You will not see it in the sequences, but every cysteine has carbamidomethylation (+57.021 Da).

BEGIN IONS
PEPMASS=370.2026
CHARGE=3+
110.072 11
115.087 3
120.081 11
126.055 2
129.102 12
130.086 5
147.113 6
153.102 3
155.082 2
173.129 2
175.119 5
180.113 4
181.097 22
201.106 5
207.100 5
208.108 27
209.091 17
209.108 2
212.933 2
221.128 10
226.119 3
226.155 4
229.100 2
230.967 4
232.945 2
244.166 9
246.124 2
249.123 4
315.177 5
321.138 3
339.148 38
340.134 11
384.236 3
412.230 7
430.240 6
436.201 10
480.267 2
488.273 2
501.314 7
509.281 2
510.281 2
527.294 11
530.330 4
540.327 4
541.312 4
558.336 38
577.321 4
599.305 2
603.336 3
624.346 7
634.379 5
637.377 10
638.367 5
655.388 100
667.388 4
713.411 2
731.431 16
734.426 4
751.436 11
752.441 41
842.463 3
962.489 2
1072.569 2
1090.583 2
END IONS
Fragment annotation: 655.388: y6, 752.441: y7, 339.148: b3-H2O, 558.336: y5, 208.108: b2-H2O, 209.091: b2-NH3, 129.102: y1-H2O, 340.134: b3-NH3, 436.201: b4-H2O, 637.377: y6-H2O, 244.166: y2, 501.314: y4, 412.230: internal-PGTR, 147.113: y1, 201.106: internal-PM-CO, 638.367: y6-NH3, 315.177: internal-GTR, 130.086: y1-NH3, 541.312: y5-NH3, 734.426: y7-H2O, 226.155: y2-H2O, 540.327: y5-H2O, 226.119: b2, 962.489: b9, 509.281: internal-PPGTR, 229.100: internal-PM, 155.082: internal-PG
Best candidate: QPMPPGTRPK
Chance of being right: 0.99
Monoisotopic mass: 1107.5859 Da | Share of listed intensity explained: 66% | Backbone bonds with an ion: 7 of 9 | Measured neutral mass: 1107.586 Da | Order taken from the database: Q1-P2, T7-R8

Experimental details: The study's record names Spodoptera frugiperda and Trichoplusia ni. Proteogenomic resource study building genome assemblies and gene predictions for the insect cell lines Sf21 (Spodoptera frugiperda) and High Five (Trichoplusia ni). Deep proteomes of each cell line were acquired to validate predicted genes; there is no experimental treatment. The sample: strain: Sf21; material: cells; extract: tryptic peptides, high pH reversed-phase prefractionated; method: MaxQuant Andromeda peak list, HCD FTMS. Enzyme used for proteolysis: trypsin. Fragment m/z values are singly charged equivalents where a charge could be assigned, and as recorded otherwise.